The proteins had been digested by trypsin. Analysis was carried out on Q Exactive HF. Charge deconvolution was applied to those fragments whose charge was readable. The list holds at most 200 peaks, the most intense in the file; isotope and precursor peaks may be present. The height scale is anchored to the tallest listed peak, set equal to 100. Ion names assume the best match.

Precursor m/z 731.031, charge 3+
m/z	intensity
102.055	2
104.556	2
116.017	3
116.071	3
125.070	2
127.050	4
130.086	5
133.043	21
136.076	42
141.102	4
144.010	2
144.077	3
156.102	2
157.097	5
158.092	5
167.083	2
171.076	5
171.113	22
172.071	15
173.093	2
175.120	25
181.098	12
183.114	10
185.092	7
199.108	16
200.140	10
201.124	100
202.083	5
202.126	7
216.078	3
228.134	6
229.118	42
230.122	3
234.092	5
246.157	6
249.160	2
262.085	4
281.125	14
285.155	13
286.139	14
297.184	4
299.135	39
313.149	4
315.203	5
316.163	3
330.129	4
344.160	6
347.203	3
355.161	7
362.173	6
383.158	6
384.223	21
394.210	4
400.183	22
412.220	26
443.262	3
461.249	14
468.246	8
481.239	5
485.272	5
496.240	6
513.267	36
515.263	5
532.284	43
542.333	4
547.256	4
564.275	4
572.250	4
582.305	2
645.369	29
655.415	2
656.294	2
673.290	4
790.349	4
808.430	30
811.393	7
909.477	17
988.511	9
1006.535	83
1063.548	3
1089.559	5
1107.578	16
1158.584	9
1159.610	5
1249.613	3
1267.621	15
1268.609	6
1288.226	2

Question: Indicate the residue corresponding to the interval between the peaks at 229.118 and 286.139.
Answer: Spacing 57.021 -> glycine (G), residue mass 57.021.

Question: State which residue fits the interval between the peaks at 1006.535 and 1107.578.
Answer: The spacing of 101.043 matches threonine (T), whose residue mass is 101.048.

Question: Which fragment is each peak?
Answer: 175.12 is y1 +R; 246.16 is y2 +A; 347.20 is y3 +T; 461.25 is y4 +N; 532.28 is y5 +A; 645.37 is y6 +L; 808.43 is y7 +Y; 909.48 is y8 +T; 1006.54 is y9 +P; 1107.58 is y10 +T; 1267.62 is y11 +C[Carbamidomethyl]; 229.12 is b2 +DL; 286.14 is b3 +G; 400.18 is b4 +N; 513.27 is b5 +L; 811.39 is b8 +PSN; 158.09 is y1-NH3; 515.26 is y5-NH3; 988.51 is y9-H2O; 1089.56 is y10-H2O; 1249.61 is y11-H2O; 383.16 is b4-NH3; 496.24 is b5-NH3; 201.12 is a2; 485.27 is a5; 144.08 is internal GN-CO; 157.10 is internal PS-CO; 167.08 is internal PS-H2O; 171.11 is internal LG; 172.07 is internal GN; 173.09 is internal TA; 181.10 is internal TP-H2O; 185.09 is internal PS; 199.11 is internal TP; 200.14 is internal NL-CO; 202.08 is internal SN; 228.13 is internal NL; 234.09 is internal C[Carbamidomethyl]T-CO; 262.09 is internal C[Carbamidomethyl]T; 281.13 is internal PSN-H2O; 285.16 is internal LGN; 299.14 is internal PSN; 344.16 is internal PTY-H2O; 362.17 is internal PTY; 412.22 is internal NLPS; 572.25 is internal PSNIC[Carbamidomethyl]; 133.04 is imm C(cam); 136.08 is imm Y; 202.13 is a2+i; 230.12 is b2+i

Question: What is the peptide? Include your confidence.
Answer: DLGNLPSNIC[Carbamidomethyl]TPTYLANTAR
Estimated confidence: 0.99